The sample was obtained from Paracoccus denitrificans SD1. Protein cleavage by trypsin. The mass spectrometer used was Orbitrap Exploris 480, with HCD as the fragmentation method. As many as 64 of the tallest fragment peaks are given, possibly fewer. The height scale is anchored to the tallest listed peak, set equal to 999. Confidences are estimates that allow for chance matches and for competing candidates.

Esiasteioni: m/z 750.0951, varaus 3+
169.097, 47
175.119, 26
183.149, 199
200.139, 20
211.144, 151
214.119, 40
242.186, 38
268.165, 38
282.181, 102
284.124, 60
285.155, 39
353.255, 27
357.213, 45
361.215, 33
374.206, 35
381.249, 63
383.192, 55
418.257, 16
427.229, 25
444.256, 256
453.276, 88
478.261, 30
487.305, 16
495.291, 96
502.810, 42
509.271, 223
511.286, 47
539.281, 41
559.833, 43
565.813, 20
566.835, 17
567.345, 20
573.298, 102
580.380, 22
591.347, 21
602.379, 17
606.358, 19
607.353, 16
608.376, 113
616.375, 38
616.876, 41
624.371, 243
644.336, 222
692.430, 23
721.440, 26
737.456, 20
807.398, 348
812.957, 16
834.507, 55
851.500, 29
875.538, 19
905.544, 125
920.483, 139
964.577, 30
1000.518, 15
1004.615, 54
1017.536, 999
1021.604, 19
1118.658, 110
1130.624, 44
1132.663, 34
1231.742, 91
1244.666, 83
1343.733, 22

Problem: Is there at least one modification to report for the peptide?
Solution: No modification to report.

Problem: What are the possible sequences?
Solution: LKDPAVPIAVNLPLYAEPATR (99%)

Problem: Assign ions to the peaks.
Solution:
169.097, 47 [internal PA]
175.119, 26 [y1]
183.149, 199 [internal PI-CO]
200.139, 20 [unassigned]
211.144, 151 [internal PI]
214.119, 40 [y4-NH3++]
242.186, 38 [b2]
268.165, 38 [internal PAV]
282.181, 102 [internal PIA]
284.124, 60 [internal DPA]
285.155, 39 [internal AVN]
353.255, 27 [unassigned]
357.213, 45 [b3]
361.215, 33 [b7++]
374.206, 35 [internal PLY]
381.249, 63 [internal AVPI]
383.192, 55 [internal DPAV]
418.257, 16 [unassigned]
427.229, 25 [y4-NH3]
444.256, 256 [y4]
453.276, 88 [b9++]
478.261, 30 [unassigned]
487.305, 16 [unassigned]
495.291, 96 [internal PIAVN]
502.810, 42 [b10++]
509.271, 223 [y9++]
511.286, 47 [unassigned]
539.281, 41 [unassigned]
559.833, 43 [b11++]
565.813, 20 [y10++]
566.835, 17 [unassigned]
567.345, 20 [unassigned]
573.298, 102 [y5]
580.380, 22 [unassigned]
591.347, 21 [unassigned]
602.379, 17 [unassigned]
606.358, 19 [b6-H2O]
607.353, 16 [unassigned]
608.376, 113 [internal PIAVNL]
616.375, 38 [b12++]
616.876, 41 [b12++ 13C]
624.371, 243 [b6]
644.336, 222 [y6]
692.430, 23 [unassigned]
721.440, 26 [b14++]
737.456, 20 [unassigned]
807.398, 348 [y7]
812.957, 16 [y15++]
834.507, 55 [b8]
851.500, 29 [unassigned]
875.538, 19 [unassigned]
905.544, 125 [b9]
920.483, 139 [y8]
964.577, 30 [unassigned]
1000.518, 15 [y9-NH3]
1004.615, 54 [b10]
1017.536, 999 [y9]
1021.604, 19 [unassigned]
1118.658, 110 [b11]
1130.624, 44 [y10]
1132.663, 34 [unassigned]
1231.742, 91 [b12]
1244.666, 83 [y11]
1343.733, 22 [y12]

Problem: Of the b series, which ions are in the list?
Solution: b2, b3, b6, b7, b8, b9, b10, b11, b12 and b14.

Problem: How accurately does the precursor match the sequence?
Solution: The theoretical m/z is 750.0948, which gives an error of +0.3 ppm.